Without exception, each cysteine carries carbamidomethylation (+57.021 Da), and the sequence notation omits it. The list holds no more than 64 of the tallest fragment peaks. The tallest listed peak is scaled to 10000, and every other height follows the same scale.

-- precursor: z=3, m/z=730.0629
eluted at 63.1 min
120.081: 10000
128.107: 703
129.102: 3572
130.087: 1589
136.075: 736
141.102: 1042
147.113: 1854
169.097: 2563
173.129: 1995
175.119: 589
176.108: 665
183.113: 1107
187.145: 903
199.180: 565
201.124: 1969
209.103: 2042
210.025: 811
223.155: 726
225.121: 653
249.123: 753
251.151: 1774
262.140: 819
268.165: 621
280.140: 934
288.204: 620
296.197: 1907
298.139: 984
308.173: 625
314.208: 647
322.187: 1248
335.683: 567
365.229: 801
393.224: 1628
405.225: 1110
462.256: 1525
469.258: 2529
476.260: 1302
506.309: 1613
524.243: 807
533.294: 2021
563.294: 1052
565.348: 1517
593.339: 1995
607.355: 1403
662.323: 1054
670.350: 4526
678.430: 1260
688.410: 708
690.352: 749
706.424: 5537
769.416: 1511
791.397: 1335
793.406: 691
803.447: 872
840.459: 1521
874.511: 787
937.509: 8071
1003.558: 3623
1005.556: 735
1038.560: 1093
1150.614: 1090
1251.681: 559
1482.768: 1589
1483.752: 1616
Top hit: VTLAAHLPAEFTPAVHASLDK
Confidence in the match: high, 99%
PTMs: none; Mass error: -0.9 ppm; Taxon: Homo sapiens; Neutral mass: 2187.167 Da
Ions assigned:
ion	m/z
imm(F)	120.081
y9	937.509
b7	706.424
y6	670.350
b10	1003.558
y1-H2O	129.102
internal-PA	169.097
y9 2+	469.258
internal-AH	209.103
y5	533.294
a2	173.129
b6	593.339
b2	201.124
b3-H2O	296.197
y1	147.113
internal-HL	251.151
internal-LAAH	393.224
y1-NH3	130.087
y14	1482.768
y4	462.256
y8	840.459
a6	565.348
y7	769.416
internal-PAVHA	476.260
a7	678.430
internal-AHL	322.187
internal-PAVH	405.225
b2-H2O	183.113
y10	1038.560
b11	1150.614
internal-PAVHAS	563.294
internal-PA-CO	141.102
internal-PAE	298.139
internal-AAH	280.140
y2	262.140
b9	874.511
internal-FT	249.123
internal-HL-CO	223.155
b7-H2O	688.410
b3	314.208
internal-AVH	308.173
internal-PAV	268.165
y6 2+	335.683
b12	1251.681

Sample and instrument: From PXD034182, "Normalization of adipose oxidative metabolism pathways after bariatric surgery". The analysed material came from Homo sapiens. Protease used: trypsin. Fragmentation: HCD; instrument: Q Exactive HF.